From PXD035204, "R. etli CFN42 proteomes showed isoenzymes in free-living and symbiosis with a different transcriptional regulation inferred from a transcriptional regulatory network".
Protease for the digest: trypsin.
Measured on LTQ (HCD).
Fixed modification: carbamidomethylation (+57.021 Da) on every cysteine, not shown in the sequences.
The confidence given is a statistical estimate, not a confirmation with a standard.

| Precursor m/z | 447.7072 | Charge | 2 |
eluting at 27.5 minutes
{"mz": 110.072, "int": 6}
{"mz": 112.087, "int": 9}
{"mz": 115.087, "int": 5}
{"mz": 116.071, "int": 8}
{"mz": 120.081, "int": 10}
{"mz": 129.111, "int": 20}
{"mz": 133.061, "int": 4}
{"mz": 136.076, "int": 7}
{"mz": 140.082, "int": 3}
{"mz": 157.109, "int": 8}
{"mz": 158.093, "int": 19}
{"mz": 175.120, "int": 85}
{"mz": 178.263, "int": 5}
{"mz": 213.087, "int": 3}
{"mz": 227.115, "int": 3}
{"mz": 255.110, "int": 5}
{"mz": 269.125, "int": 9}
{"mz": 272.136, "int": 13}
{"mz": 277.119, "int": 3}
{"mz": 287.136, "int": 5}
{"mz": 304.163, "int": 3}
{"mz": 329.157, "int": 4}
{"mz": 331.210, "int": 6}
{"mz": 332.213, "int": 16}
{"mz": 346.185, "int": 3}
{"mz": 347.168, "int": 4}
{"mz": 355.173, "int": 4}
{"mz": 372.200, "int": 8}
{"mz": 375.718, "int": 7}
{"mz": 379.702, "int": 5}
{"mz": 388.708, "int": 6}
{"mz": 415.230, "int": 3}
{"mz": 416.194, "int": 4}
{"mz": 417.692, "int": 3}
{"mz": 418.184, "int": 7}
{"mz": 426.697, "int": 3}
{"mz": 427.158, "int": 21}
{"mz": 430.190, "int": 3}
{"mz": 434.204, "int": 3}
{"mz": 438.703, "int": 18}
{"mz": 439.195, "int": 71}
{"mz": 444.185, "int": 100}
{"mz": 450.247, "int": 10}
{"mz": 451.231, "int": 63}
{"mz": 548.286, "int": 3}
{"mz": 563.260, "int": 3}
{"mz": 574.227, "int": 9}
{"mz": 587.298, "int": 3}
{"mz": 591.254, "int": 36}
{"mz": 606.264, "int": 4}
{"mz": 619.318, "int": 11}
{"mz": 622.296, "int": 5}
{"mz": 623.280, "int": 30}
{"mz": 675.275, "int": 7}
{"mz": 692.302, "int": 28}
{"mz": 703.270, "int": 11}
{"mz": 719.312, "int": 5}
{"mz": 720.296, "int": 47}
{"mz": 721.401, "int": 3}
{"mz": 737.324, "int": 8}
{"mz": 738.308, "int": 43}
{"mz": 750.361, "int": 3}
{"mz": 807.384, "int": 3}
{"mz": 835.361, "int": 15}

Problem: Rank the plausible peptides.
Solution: RDGDFQ[Deamidated]R - 99%

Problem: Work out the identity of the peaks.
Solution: 112.087 [imm R-NH3], 120.081 [imm F], 157.109 [y1-H2O], 158.093 [y1-NH3], 175.120 [y1], 255.110 [b2-NH3], 272.136 [b2], 277.119 [internal FQ[Deamidated]], 287.136 [y2-NH3], 304.163 [y2], 329.157 [b3], 427.158 [b4-NH3], 434.204 [y3-NH3], 438.703 [p-H2O(2+)], 439.195 [p-NH3(2+)], 444.185 [b4], 451.231 [y3], 563.260 [a5], 574.227 [b5-NH3], 591.254 [b5], 623.280 [y5], 692.302 [a6], 703.270 [b6-NH3], 720.296 [b6], 738.308 [y6]